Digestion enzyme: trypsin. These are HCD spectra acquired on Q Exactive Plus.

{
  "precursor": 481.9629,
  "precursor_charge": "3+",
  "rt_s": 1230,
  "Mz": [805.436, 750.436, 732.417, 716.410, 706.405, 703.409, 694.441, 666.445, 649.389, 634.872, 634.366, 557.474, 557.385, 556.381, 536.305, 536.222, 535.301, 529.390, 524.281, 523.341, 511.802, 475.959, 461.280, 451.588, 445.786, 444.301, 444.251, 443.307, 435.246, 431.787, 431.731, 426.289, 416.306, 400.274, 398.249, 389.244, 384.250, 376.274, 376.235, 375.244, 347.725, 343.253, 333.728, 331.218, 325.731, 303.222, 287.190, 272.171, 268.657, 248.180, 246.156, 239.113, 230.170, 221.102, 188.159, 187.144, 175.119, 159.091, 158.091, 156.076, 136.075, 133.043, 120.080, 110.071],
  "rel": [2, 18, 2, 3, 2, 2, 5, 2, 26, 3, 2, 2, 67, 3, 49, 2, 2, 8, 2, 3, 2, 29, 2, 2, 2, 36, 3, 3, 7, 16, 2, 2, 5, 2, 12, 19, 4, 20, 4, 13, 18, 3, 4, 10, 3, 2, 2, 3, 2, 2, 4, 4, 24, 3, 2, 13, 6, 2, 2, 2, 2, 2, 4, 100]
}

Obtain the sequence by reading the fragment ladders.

Precursor m/z 481.9629, charge 3+, neutral mass 1442.867 Da.

y ions read from the C-terminal end; the starting point is water plus a proton (19.018):
y1 376.274: +357.256 = K(+229.16)
y2 536.305: +160.031 = C(+57.02)
y3 649.389: +113.084 = L/I
y4 750.436: +101.047 = T
Gap between the last y ion and the whole peptide (MH+): 693.44 = a gap of unknown composition

Take a proton (1.007) as the start and read the b series from the N-terminus:
b1 331.218: +330.211 = T with the terminal +229.16
b2 444.301: +113.083 = L/I
b3 557.385: +113.084 = L/I
b4 694.441: +137.056 = H

The matched peptide is [TMT6plex]-TLLHTLC[Carbamidomethyl]K[TMT6plex], calculated mass 1442.869 Da. The steps do not tell L from I, so the letters chosen there are not shown by the ladders.

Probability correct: 0.99
Peak identities: 110.071 -> imm H; 133.043 -> imm C(cam); 221.102 -> HT-H2O internal; 230.170 -> intact tag; 239.113 -> HT internal; 268.657 -> y2²⁺; 303.222 -> a1; 331.218 -> b1; 347.725 -> b4²⁺; 376.274 -> y1; 389.244 -> b5-H2O²⁺; 398.249 -> b5²⁺; 416.306 -> a2; 426.289 -> b2-H2O; 435.246 -> y5-H2O²⁺; 444.251 -> y5²⁺; 444.301 -> b2; 445.786 -> b6-H2O²⁺; 475.959 -> parent-H2O³⁺; 529.390 -> a3; 536.305 -> y2; 557.385 -> b3; 649.389 -> y3; 666.445 -> a4; 694.441 -> b4; 750.436 -> y4